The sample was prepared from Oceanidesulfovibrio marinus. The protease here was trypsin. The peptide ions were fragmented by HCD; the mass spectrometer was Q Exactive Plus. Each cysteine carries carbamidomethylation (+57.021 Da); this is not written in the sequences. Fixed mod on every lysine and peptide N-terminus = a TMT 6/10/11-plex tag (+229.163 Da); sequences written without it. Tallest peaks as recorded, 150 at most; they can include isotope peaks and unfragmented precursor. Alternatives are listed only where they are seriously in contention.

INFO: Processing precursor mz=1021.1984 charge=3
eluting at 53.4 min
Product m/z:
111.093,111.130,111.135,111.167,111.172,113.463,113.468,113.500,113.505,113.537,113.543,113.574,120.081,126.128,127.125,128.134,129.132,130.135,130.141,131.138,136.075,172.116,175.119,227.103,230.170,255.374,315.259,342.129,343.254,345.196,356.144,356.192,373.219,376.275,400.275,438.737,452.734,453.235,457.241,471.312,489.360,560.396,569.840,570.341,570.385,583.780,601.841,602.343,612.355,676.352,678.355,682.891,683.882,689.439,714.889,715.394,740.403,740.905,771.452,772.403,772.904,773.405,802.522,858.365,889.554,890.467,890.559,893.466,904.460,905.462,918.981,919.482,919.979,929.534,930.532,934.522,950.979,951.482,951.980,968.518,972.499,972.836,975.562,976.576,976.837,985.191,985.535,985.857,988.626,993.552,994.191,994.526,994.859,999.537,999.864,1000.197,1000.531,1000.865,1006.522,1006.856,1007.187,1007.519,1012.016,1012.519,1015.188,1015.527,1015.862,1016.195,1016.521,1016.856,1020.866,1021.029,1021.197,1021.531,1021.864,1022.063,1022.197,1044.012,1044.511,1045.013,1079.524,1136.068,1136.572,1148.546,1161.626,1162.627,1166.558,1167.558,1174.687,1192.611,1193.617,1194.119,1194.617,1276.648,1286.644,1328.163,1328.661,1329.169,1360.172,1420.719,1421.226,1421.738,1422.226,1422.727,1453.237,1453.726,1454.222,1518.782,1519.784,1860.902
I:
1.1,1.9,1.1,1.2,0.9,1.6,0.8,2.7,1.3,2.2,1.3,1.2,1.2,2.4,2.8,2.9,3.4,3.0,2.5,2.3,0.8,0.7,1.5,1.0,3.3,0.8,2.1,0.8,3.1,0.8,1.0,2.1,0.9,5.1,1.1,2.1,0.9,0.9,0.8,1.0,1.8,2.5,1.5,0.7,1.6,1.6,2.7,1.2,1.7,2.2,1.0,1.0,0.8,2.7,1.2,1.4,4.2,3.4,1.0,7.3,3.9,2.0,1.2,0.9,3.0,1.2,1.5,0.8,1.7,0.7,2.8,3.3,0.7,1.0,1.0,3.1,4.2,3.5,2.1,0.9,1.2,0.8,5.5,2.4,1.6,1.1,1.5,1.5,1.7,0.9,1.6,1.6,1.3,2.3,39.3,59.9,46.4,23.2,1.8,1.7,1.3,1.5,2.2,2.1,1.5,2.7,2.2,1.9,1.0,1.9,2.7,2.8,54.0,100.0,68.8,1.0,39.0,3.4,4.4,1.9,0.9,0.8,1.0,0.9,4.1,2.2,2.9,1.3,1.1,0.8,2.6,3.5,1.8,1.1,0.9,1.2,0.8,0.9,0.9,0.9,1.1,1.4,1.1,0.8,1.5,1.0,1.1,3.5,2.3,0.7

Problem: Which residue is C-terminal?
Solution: That is arginine (R).

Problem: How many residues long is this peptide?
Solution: Residues: 26.

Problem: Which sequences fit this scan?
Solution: LM[Oxidation]ADVVTARPEDLEDADAIIFGTPTR (99%)

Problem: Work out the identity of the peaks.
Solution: 120.081 is Imm-F; 126.128 is tag reporter; 127.125 is tag reporter; 128.134 is tag reporter; 129.132 is tag reporter; 130.135 is tag reporter; 130.141 is tag reporter; 131.138 is tag reporter; 175.119 is y1; 230.170 is tag ion; 315.259 is a1; 342.129 is internal PED; 343.254 is b1; 356.192 is y3-NH3; 373.219 is y3; 457.241 is y4-NH3; 601.841 is b9(2+); 602.343 is b9(2+) isotope; 612.355 is b4-CH4SO; 676.352 is b4; 678.355 is y6; 714.889 is b11(2+); 715.394 is b11(2+) isotope; 772.403 is b12(2+); 772.904 is b12(2+) isotope; 773.405 is b12(2+) 2nd isotope; 893.466 is b14(2+); 950.979 is b15(2+); 951.482 is b15(2+) isotope; 951.980 is b15(2+) 2nd isotope; 975.562 is y9; 999.864 is precursor-CH4SO(3+); 1000.197 is precursor-CH4SO(3+) isotope; 1000.531 is precursor-CH4SO(3+) 2nd isotope; 1000.865 is precursor-CH4SO(3+) 3rd isotope; 1015.188 is precursor-H2O(3+); 1015.527 is precursor-H2O(3+) isotope; 1015.862 is precursor-H2O(3+) 2nd isotope; 1016.195 is precursor-H2O(3+) 3rd isotope; 1021.197 is precursor(3+); 1021.531 is precursor(3+) isotope; 1021.864 is precursor(3+) 2nd isotope; 1022.197 is precursor(3+) 3rd isotope; 1044.012 is b17(2+); 1044.511 is b17(2+) isotope; 1045.013 is b17(2+) 2nd isotope; 1079.524 is b18(2+); 1136.068 is b19(2+); 1136.572 is b19(2+) isotope; 1161.626 is y11; 1162.627 is y11 isotope; 1192.611 is b20(2+); 1193.617 is y22(2+); 1194.119 is y22(2+) isotope; 1194.617 is y22(2+) 2nd isotope; 1276.648 is y12; 1286.644 is y24(2+); 1328.163 is y25-CH4SO(2+); 1328.661 is y25-CH4SO(2+) isotope; 1329.169 is y25-CH4SO(2+) 2nd isotope; 1360.172 is y25(2+); 1518.782 is y14; 1519.784 is y14 isotope

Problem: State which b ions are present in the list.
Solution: b1, b4, b9, b11, b12, b14, b15, b17, b18, b19 and b20.